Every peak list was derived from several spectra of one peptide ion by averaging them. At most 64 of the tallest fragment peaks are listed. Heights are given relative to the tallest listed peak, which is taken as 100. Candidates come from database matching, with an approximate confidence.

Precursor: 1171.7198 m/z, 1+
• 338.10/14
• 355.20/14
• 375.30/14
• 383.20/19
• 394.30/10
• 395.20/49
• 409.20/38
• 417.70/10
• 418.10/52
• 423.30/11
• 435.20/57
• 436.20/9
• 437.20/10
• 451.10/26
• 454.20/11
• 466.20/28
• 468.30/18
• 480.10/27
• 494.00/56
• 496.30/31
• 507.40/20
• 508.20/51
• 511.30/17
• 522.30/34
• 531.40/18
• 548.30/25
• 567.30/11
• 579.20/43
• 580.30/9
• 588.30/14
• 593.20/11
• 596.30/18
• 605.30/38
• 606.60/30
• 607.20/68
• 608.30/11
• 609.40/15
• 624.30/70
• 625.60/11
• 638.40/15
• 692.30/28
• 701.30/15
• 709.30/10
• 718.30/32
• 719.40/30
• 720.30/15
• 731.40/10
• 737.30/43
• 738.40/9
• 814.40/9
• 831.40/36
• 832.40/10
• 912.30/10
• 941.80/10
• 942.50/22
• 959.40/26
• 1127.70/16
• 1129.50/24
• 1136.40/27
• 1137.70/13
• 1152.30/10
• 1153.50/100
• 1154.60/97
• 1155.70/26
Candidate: VLQLLGLPYR, near certain, 99%
Elemental formula: C56H94N14O13
Monoisotopic mass: 1170.7125 Da
Backbone bonds with an ion: 7 of 9
Source protein: Serine--tRNA ligase (serS, P0A8L1)
Position in protein: 315-324
Organism: Escherichia coli
Labelled peaks:
• 338.10/14 <y2>
• 355.20/14 <?>
• 375.30/14 <?>
• 383.20/19 <?>
• 394.30/10 <?>
• 395.20/49 <?>
• 409.20/38 <?>
• 417.70/10 <?>
• 418.10/52 <y3-NH3>
• 423.30/11 <?>
• 435.20/57 <y3>
• 436.20/9 <y3 M+1>
• 437.20/10 <?>
• 451.10/26 <?>
• 454.20/11 <b4>
• 466.20/28 <?>
• 468.30/18 <?>
• 480.10/27 <?>
• 494.00/56 <?>
• 496.30/31 <?>
• 507.40/20 <?>
• 508.20/51 <?>
• 511.30/17 <?>
• 522.30/34 <?>
• 531.40/18 <?>
• 548.30/25 <y4>
• 567.30/11 <b5>
• 579.20/43 <?>
• 580.30/9 <?>
• 588.30/14 <?>
• 593.20/11 <?>
• 596.30/18 <a6>
• 605.30/38 <y5>
• 606.60/30 <?>
• 607.20/68 <?>
• 608.30/11 <?>
• 609.40/15 <?>
• 624.30/70 <b6>
• 625.60/11 <?>
• 638.40/15 <?>
• 692.30/28 <?>
• 701.30/15 <y6-NH3>
• 709.30/10 <?>
• 718.30/32 <y6>
• 719.40/30 <?>
• 720.30/15 <?>
• 731.40/10 <?>
• 737.30/43 <b7>
• 738.40/9 <b7 M+1>
• 814.40/9 <y7-NH3>
• 831.40/36 <y7>
• 832.40/10 <y7 M+1>
• 912.30/10 <?>
• 941.80/10 <?>
• 942.50/22 <?>
• 959.40/26 <y8>
• 1127.70/16 <?>
• 1129.50/24 <?>
• 1136.40/27 <?>
• 1137.70/13 <?>
• 1152.30/10 <?>
• 1153.50/100 <?>
• 1154.60/97 <?>
• 1155.70/26 <?>

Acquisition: Sampled organism(s): Escherichia coli. Fragmentation was done with CID. Fragment m/z values are accurate only to about 0.5.